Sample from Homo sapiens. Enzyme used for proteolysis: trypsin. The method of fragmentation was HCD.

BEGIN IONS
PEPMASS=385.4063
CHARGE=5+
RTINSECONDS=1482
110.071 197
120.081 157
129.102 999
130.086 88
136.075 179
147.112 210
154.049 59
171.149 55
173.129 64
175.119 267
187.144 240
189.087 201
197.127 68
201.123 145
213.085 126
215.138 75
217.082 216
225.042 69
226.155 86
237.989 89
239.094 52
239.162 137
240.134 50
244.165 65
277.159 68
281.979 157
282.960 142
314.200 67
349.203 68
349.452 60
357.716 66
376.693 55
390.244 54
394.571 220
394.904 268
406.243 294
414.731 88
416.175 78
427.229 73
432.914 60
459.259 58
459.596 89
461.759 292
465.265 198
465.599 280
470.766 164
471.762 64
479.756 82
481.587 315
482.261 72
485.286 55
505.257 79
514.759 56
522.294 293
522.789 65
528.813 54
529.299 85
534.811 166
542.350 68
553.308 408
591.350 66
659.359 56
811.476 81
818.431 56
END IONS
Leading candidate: NGDKDPDLKEPSNRLPK
Probability correct: 99%
Not ruled out: none
Mods: none; Formula: C81H135N25O29; Theoretical neutral mass: 1921.9858 Da; Error: +4.9 ppm; Intensity explained: 43%; Backbone bonds with an ion: 10 of 16; Protein match: AT-rich interactive domain-containing protein 4B (ARID4B, Q4LE39); Residues: 1197-1213; Species: Homo sapiens
Peak identities: {"129.102": "y1-H2O", "130.086": "y1-NH3", "147.112": "y1", "226.155": "y2-H2O", "244.165": "y2", "314.200": "y5++", "349.203": "y6-NH3++", "357.716": "y6++", "394.571": "y10+++", "394.904": "y10+++ iso1", "406.243": "y7++", "416.175": "internal-GDKD", "432.914": "y11+++", "461.759": "y8-H2O++", "465.265": "y12+++", "465.599": "y12+++ iso1", "470.766": "y8++", "534.811": "y9++", "591.350": "y10++", "811.476": "y7"}